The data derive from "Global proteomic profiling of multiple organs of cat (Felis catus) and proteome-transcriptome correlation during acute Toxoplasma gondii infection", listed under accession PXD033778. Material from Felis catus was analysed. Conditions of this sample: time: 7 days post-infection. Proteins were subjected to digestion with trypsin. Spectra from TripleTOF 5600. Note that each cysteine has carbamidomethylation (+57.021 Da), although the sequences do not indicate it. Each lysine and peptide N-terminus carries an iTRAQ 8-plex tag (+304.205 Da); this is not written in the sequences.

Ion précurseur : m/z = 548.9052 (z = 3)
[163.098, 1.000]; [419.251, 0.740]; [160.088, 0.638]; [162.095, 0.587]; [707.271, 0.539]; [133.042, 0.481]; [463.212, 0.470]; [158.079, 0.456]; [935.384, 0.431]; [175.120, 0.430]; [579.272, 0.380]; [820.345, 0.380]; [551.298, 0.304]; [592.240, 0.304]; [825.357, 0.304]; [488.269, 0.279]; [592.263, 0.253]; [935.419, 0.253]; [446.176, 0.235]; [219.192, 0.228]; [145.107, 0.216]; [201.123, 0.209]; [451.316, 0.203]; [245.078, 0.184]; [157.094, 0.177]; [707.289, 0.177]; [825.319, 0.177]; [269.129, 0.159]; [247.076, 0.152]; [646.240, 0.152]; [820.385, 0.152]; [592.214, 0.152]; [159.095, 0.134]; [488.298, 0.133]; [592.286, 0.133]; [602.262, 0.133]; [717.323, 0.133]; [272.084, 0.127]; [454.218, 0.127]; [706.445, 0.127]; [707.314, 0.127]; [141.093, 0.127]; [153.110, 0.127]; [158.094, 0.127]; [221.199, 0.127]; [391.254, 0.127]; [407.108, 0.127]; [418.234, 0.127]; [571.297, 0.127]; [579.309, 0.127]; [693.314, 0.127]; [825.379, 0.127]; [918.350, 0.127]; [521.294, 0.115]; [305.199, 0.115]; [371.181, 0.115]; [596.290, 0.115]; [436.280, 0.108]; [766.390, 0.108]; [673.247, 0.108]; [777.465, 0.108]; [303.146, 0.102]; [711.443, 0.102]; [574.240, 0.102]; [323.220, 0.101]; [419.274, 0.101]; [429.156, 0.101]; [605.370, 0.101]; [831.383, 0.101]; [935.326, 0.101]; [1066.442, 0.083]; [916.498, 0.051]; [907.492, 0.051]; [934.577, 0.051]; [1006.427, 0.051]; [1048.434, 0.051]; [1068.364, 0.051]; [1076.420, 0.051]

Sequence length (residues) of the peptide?
Length: 10 residues.

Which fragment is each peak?
| m/z | ion |
|---|---|
| 175.120 | y_1 |
| 463.212 | y_3 |
| 592.240 | y_4 |
| 707.271 | y_5 |
| 935.384 | y_7 |
| 1066.442 | y_8 |
| 419.251 | b_1 |
| 825.357 | b_4 |
| 158.094 | y_1-NH3 |
| 446.176 | y_3-NH3 |
| 574.240 | y_4-H2O |
| 918.350 | y_7-NH3 |
| 1048.434 | y_8-H2O |
| 693.314 | b_3-NH3 |
| 391.254 | a_1 |
| 551.298 | a_2 |
| 407.108 | int. CMD |
| 133.042 | immonium C(cam) |

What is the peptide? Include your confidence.
NCMDIDECQR, 0.99

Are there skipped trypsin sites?
Count: 0.

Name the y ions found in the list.
y1, y3, y4, y5, y7 and y8.